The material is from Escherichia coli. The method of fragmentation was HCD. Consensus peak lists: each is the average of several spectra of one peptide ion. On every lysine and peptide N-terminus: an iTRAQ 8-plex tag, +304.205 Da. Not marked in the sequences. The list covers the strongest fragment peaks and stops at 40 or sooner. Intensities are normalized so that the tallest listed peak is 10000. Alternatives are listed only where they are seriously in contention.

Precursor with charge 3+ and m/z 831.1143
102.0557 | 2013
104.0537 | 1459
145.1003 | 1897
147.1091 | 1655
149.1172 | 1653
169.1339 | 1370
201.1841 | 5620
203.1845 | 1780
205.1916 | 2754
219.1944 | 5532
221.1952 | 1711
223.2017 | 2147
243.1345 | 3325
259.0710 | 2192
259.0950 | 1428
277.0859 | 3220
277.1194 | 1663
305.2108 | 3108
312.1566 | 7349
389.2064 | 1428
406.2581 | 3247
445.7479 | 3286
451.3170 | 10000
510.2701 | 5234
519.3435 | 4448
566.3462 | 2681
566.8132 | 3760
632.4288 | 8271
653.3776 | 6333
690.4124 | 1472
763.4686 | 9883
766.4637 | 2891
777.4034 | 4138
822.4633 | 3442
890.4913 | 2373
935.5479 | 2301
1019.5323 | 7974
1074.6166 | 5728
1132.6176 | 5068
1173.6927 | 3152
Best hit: TIIMPVDVFEM[Oxidation]ELSDK
Reliability: 99%
Not ruled out: nothing close
Chemical formula: C97[13C]14H183N23[15N]2O34S2
Calculated monoisotopic mass: 2490.3211 Da
Share of listed intensity explained: 47%
Species: Escherichia coli
Order not fixed by the main ion series: P5-D7, F9-E12
Fragment assignments: 451.3170 = y1 | 566.3462 = y2 | 653.3776 = y3 | 766.4637 = y4 | 406.2581 = b1 | 519.3435 = b2 | 632.4288 = b3 | 763.4686 = b4 | 1074.6166 = b7 | 1173.6927 = b8 | 312.1566 = PVD internal | 102.0557 = imm(E) | 104.0537 = imm(M) | 305.2108 = tag ion